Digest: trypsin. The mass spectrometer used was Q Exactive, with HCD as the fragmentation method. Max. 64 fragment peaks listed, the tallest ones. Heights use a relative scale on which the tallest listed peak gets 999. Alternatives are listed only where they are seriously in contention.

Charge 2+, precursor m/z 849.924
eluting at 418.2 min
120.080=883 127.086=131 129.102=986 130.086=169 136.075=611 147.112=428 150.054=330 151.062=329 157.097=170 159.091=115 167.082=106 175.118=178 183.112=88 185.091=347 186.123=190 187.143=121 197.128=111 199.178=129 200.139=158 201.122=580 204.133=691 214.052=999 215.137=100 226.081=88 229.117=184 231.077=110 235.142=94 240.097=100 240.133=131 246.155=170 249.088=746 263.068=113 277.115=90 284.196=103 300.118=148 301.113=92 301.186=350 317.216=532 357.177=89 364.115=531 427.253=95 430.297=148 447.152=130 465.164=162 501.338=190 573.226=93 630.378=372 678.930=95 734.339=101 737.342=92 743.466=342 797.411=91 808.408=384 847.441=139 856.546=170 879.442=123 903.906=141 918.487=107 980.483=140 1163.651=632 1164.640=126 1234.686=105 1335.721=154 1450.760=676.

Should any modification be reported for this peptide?
Yes, it bears oxidation on M2 and carbamidomethylation on C6.

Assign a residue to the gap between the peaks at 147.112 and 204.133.
The match is glycine (G): gap 57.021, residue mass 57.021.

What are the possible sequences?
#1 TM[Oxidation]DTAC[Carbamidomethyl]FIIEALLGK | secure

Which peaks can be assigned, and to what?
imm F 120.080; y1-H2O 129.102; y1-NH3 130.086; y1 147.112; b2-CH4SO 185.091; y2-H2O 186.123; y2 204.133; b2-H2O 231.077; b2 249.088; int. M[Oxidation]D 263.068; int. LLG 284.196; b3-CH4SO 300.118; y3 317.216; b3 364.115; int. IIEA 427.253; y4 430.297; b4-H2O 447.152; b4 465.164; y5 501.338; y6 630.378; y7 743.466; y8 856.546; y10 1163.651; y11 1234.686; y12 1335.721; y13 1450.760

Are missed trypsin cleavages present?
The peptide contains none.

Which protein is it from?
Arginase (TRIADDRAFT_52723, B3RJY7, Trichoplax adhaerens), residues 319 to 333.

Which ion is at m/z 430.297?
Peak m/z 430.297 -> y4: the last 4 residues (LLGK), charge 1+.